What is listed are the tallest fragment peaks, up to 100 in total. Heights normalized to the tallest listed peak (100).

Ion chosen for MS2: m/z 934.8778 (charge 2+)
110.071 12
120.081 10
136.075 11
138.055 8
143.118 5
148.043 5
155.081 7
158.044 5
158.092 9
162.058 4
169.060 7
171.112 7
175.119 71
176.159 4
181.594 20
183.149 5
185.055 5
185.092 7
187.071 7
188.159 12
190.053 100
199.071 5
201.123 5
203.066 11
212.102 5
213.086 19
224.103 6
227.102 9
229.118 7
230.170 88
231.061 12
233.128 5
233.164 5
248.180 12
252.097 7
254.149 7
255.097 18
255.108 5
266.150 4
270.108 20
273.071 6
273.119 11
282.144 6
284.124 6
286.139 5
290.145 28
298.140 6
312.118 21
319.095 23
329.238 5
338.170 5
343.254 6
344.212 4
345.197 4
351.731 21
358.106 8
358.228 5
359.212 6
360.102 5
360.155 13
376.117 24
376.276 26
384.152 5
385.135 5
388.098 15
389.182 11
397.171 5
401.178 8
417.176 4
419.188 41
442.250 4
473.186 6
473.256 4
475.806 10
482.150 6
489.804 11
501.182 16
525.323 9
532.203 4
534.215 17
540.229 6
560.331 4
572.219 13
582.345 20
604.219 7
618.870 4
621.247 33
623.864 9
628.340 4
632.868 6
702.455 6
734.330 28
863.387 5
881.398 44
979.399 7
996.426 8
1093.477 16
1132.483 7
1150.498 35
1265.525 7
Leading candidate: [Acetyl]-M[Oxidation]EGLDDGPDFLSDEDR (99%)
Precursor error: -0.4 ppm | Cleavages seen: 14 of 15 | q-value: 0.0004 | Protein: Sorting nexin (SNX6, A0A5G2QPB2) | Residues: 14-29 | Order not fixed by the main ion series: L4-D5
Peak annotations: b1 (190.05), y1 (175.12), y7 (881.40), y3 (419.19), y10 (1150.50), y5 (621.25), y6 (734.33), y2 (290.15), b3 (376.12), b2 (319.10), b3-CH4SO (312.12), internal-DGP (270.11), internal-PD (213.09), b2-CH4SO (255.10), y4 (534.22), y9 (1093.48), internal-PDF (360.16), internal-DD (231.06), y2-NH3 (273.12), internal-SD (203.07), Imm-F (120.08), y1-NH3 (158.09), y8 (996.43), y3-H2O (401.18), b3-H2O (358.11), internal-PD-CO (185.09), y8-NH3 (979.40), internal-EG-H2O (169.06), internal-EG (187.07), y10-H2O (1132.48), y11 (1265.53), internal-GL (171.11), internal-LD (229.12), internal-GP (155.08), b5-CH4SO (540.23), internal-DDGP (385.14), internal-LS (201.12), internal-GLD (286.14), y7-H2O (863.39), internal-SD-H2O (185.06), internal-GL-CO (143.12), internal-DED (360.10), a1 (162.06), internal-GPDF (417.18)

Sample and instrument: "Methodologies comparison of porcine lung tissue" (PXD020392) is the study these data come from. The sample was sourced from Sus scrofa domesticus. Proteins were proteolysed with trypsin. Tandem mass spectra were obtained on Orbitrap Fusion Lumos by means of HCD fragmentation.